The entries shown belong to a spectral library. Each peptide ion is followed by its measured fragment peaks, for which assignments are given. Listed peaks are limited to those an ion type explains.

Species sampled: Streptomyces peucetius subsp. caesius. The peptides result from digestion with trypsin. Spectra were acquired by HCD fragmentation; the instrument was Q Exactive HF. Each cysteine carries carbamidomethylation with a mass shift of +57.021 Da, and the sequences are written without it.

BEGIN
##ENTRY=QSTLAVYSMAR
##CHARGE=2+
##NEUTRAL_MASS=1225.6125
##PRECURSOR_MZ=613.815
peak_mz, abundance, assignment
86.10, 842, Imm-L/I
101.07, 132, a1
112.09, 85, Imm-R-NH3
136.07, 130, Imm-Y
158.09, 312, y1-NH3
175.12, 839, y1
188.10, 103, a2
198.09, 183, b2-H2O
216.10, 144, b2
229.13, 124, y2-NH3
246.16, 106, y2
299.13, 139, b3-H2O
317.15, 74, b3
413.20, 268, b4-NH3
464.23, 204, y4
483.26, 119, b5-H2O
484.24, 106, b5-NH3
604.80, 234, precursor-H2O 2+
627.29, 576, y5
726.37, 440, y6
797.40, 999, y7
910.48, 231, y8
1011.53, 290, y9
END
Est. probability: 0.99

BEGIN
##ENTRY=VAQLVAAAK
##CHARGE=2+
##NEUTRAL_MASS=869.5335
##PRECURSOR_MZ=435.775
peak_mz, abundance, assignment
72.08, 999, Imm-V
84.04, 96, Imm-Q-NH3
84.08, 228, Imm-K-NH3
86.10, 747, Imm-L/I
101.07, 266, Imm-Q
129.10, 210, y1-H2O
130.09, 82, y1-NH3
143.12, 507, a2
147.11, 150, y1
171.11, 313, b2
185.17, 43, int. LV-CO
200.10, 85, int. AQ
213.16, 54, int. LV
218.15, 49, y2
242.15, 45, int. QL
284.20, 60, int. LVA
289.19, 152, y3
299.17, 47, b3
360.23, 204, y4
395.23, 61, b4-NH3
412.26, 49, b4
459.29, 189, y5
572.38, 134, y6
683.40, 69, y7-NH3
771.46, 58, y8
END
Est. probability: 0.99